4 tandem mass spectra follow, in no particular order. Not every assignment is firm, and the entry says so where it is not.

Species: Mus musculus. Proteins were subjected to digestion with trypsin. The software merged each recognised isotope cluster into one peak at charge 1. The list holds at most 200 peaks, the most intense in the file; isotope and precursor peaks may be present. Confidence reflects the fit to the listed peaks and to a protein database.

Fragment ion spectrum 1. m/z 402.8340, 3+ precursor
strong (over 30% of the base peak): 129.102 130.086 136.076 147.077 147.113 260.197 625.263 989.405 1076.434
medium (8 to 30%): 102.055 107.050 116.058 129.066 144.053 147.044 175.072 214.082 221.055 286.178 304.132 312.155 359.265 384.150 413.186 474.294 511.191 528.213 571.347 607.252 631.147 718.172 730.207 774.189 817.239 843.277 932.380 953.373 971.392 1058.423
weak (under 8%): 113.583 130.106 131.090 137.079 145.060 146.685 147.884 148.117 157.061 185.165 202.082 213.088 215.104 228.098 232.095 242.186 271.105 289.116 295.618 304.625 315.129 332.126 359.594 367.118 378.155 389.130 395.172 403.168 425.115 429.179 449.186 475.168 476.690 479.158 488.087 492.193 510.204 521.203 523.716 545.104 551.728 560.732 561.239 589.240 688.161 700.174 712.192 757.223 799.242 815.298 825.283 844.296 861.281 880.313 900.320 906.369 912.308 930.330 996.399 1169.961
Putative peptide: unassigned

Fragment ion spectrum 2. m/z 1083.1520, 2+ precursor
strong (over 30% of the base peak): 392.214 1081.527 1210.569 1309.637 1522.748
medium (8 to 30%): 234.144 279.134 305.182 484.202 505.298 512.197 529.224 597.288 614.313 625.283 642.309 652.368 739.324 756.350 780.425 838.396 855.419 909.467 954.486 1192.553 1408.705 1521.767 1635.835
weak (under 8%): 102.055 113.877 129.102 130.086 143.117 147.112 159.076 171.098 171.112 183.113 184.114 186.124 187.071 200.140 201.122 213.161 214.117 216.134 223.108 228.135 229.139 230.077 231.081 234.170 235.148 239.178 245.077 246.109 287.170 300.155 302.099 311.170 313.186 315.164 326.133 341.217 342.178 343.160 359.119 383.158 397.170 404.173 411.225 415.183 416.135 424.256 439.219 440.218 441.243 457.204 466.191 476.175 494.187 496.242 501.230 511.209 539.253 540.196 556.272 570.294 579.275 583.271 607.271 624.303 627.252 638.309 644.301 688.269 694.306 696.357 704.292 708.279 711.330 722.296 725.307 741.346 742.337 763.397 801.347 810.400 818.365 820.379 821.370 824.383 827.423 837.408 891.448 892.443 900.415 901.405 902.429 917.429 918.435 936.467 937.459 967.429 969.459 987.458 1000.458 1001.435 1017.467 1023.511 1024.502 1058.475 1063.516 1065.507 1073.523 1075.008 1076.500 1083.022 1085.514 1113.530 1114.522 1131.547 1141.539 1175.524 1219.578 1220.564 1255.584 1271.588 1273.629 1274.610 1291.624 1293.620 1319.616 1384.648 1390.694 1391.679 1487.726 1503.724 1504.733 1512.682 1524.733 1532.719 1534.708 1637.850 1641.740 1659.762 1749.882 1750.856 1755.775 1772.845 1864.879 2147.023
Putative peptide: no reliable match

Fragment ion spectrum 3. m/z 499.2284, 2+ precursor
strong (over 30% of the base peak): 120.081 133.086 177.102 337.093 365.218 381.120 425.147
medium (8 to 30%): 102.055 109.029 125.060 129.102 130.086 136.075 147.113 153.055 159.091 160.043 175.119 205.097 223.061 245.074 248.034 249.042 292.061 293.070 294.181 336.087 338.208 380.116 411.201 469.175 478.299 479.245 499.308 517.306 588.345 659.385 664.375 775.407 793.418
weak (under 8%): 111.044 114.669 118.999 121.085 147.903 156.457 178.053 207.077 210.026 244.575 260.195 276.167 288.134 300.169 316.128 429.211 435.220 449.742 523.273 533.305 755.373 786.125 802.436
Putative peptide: unassigned

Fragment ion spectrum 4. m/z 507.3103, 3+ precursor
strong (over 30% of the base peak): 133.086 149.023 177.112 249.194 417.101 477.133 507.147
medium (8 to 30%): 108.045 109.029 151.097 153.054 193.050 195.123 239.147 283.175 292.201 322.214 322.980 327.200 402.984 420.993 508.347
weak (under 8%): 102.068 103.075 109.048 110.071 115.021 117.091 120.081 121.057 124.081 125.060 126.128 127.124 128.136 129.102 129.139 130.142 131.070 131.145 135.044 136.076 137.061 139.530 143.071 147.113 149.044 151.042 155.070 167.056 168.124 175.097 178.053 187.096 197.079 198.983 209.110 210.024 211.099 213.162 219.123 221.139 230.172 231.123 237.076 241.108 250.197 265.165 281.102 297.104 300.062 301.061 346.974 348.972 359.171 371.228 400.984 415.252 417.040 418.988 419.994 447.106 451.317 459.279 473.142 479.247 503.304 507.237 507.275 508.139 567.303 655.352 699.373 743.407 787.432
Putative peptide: no confident match